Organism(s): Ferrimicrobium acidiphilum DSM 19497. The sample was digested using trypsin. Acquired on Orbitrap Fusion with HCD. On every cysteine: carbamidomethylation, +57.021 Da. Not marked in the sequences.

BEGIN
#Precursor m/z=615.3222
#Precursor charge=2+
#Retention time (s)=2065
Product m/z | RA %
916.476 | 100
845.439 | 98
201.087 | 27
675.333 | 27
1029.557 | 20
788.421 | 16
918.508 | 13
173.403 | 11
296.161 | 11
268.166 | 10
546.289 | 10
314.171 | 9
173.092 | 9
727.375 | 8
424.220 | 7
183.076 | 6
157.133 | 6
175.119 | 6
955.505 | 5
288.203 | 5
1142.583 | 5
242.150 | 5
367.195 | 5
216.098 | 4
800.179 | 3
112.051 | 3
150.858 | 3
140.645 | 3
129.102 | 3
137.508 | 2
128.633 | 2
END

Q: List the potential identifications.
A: Q[Deamidated]AIAGLEEQ[Deamidated]IR
Match confidence: confident

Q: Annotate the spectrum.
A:
175.119 → y1
288.203 → y2
546.289 → y4
675.333 → y5
788.421 → y6
845.439 → y7
916.476 → y8
1029.557 → y9
201.087 → b2
314.171 → b3
183.076 → b2-H2O
296.161 → b3-H2O
367.195 → b4-H2O
424.220 → b5-H2O
173.092 → a2
242.150 → int(IAG)

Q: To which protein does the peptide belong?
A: Putative zinc ribbon domain protein (FEAC_15470, A0A0D8FU14), residues 35 to 45.